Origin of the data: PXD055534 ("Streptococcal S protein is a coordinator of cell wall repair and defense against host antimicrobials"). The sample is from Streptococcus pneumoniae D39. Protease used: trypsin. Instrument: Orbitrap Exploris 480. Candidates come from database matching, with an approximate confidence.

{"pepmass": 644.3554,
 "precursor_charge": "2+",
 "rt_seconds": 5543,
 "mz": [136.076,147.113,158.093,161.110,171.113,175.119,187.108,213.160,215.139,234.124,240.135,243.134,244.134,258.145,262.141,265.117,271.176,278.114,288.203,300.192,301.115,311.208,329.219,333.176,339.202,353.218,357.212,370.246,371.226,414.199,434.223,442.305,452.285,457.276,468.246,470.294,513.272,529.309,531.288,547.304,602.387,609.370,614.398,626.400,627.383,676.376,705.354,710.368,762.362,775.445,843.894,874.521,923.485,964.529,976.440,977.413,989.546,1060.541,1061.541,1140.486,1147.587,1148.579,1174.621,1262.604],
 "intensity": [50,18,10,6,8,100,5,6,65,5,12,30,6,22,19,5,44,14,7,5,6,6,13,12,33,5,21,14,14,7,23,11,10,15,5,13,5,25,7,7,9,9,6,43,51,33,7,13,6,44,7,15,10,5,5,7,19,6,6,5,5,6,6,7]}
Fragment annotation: [(175.119, "y1 +R"), (529.309, "y5"), (676.376, "y6 +F"), (775.445, "y7 +V"), (874.521, "y8 +V"), (989.546, "y9 +D"), (1174.621, "y11 +GQ"), (171.113, "b2 +LG"), (414.199, "b4 +QD"), (513.272, "b5 +V"), (158.093, "y1-NH3"), (271.176, "a3"), (240.135, "int(GVT-H2O)"), (258.145, "int(GVT)"), (301.115, "int(GQD)")]
First choice: LGQDVVFPGVTR 99%
Mods: none
Elemental formula: C58H94N16O17
Calculated monoisotopic mass: 1286.6983 Da
Precursor error: -1.6 ppm
Explained intensity: 35%
Backbone bonds with an ion: 8 of 11
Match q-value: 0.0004
From protein: Phosphoglycerate kinase (pgk, Q04LZ5)
Organism: Streptococcus pneumoniae
Precursor neutral mass: 1286.696 Da
Order not fixed by the main ion series: P8-T11